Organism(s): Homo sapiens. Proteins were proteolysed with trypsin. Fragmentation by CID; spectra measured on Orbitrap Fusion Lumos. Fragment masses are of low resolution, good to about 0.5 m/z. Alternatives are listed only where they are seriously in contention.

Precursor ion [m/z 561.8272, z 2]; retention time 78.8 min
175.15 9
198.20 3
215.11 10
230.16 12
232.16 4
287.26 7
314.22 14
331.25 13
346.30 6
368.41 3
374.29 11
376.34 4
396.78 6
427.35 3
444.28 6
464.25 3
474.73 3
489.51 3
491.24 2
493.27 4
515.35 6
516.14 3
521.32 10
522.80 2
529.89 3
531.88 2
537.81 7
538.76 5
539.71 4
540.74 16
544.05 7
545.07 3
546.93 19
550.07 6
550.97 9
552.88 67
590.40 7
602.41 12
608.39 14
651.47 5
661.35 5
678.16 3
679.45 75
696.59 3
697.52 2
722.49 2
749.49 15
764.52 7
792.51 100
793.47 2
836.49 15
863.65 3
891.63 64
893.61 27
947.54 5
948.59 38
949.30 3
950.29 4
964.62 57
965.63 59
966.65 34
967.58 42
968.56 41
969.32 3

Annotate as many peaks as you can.
y1 = 175.15, y2-NH3 = 215.11, y2 = 232.16, b1 = 287.26, y3-NH3 = 314.22, y3 = 331.25, a2 = 346.30, b2 = 374.29, y4-NH3 = 427.35, y4 = 444.28, a3 = 493.27, y5 = 515.35, b3 = 521.32, precursor-H2O++ = 552.88, b4-H2O = 590.40, y6 = 602.41, b4 = 608.39, a5 = 651.47, b5-H2O = 661.35, b5 = 679.45, y7 = 749.49, a6 = 764.52, b6 = 792.51, b6 isotope = 793.47, y8 = 836.49, b7 = 891.63, b8 = 948.59

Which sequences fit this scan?
1. (+229.16)-GSFSALVGR [99%]